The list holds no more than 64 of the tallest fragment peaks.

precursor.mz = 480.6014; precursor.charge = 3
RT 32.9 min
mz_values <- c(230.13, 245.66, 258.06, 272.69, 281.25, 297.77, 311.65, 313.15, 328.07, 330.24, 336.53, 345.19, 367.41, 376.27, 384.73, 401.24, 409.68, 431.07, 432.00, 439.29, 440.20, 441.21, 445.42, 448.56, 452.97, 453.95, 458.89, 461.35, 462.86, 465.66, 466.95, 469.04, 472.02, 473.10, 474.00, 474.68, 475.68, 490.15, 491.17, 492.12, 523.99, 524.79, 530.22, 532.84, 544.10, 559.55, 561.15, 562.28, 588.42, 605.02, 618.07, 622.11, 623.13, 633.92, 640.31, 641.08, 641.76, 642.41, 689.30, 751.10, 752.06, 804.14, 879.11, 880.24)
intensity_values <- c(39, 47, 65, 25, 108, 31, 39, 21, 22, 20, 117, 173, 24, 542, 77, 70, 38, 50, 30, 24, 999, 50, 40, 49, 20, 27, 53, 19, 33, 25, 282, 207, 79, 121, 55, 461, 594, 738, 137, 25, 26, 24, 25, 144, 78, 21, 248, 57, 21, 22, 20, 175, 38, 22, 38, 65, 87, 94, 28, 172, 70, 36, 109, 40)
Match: (+229.16)-QTYEQANK(+229.16)
Chance of being right: 0.99
Competing matches: none
Error: +0.1 ppm
Share of listed intensity explained: 67%
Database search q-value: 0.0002
Protein match: Disks large homolog 3 (Dlg3, P70175)
Measured neutral mass: 1438.782 Da
Stretches of unproven order: Q1-Y3, N7-K8
Peak assignments: 440.20 (b(5)++) | 490.15 (y(2)) | 475.68 (b(6)++) | 376.27 (b(4)++ or y(1)) | 474.68 (parent-H2O+++) | 561.15 (y(3)) | 622.11 (b(3)) | 345.19 (y(4)++) | 751.10 (b(4)) | 532.84 (b(7)++ or y(7)-H2O++) | 473.10 (y(2)-NH3) | 879.11 (b(5)) | 281.25 (y(3)++) | 752.06 (b(4) isotope) | 562.28 (y(3) isotope) | 880.24 (b(5) isotope) | 409.68 (y(5)++) | 623.13 (b(3) isotope) | 689.30 (y(4))

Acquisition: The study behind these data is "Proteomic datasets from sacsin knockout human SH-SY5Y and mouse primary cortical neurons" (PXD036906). Species: Mus musculus. enzyme=trypsin. Fragmented using CID. Fragment masses are of low resolution, good to about 0.5 m/z.